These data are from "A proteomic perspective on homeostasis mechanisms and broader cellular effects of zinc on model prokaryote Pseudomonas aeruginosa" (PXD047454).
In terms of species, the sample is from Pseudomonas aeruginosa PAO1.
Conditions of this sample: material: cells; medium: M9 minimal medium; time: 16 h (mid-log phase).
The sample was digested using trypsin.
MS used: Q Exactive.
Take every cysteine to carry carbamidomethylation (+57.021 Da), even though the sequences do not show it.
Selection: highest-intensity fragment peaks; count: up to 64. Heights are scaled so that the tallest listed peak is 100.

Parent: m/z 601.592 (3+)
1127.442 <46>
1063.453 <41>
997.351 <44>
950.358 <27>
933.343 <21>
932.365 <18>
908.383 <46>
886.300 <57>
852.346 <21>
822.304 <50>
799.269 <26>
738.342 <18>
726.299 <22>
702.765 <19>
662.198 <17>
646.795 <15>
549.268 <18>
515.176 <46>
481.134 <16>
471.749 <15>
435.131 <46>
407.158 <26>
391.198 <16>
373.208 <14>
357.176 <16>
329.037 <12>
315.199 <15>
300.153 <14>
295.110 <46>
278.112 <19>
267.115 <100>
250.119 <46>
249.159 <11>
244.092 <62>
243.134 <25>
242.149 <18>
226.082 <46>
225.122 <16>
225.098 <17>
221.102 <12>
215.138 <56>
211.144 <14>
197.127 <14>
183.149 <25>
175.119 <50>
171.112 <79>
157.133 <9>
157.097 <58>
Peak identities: y(4) = 515.176 | y(5) +M(ox) = 662.198 | y(6) +H = 799.269 | y(7) +S = 886.300 | y(9) +LQ = 1127.442 | y(11) 2+ +NY = 702.765 | y(14) 2+ +GLE = 852.346 | b(2) +VG = 157.097 | y(7)-CH4SO = 822.304 | y(8)-CH4SO = 950.358 | y(8)-NH3 = 997.351 | int GLE = 300.153 | int LEN = 357.176 | int NYL = 391.198 | int ENY = 407.158
Suggested sequence: VGLENYLQSHM(ox)HEDD (99%)
Chemical formula: C75H111N21O29S | Theoretical neutral mass: 1801.7577 Da | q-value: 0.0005 | Source protein: Bacterioferritin BfrB (bfrB, Q9HY79) | Protein positions: 144-158 | Neutral mass: 1801.754 Da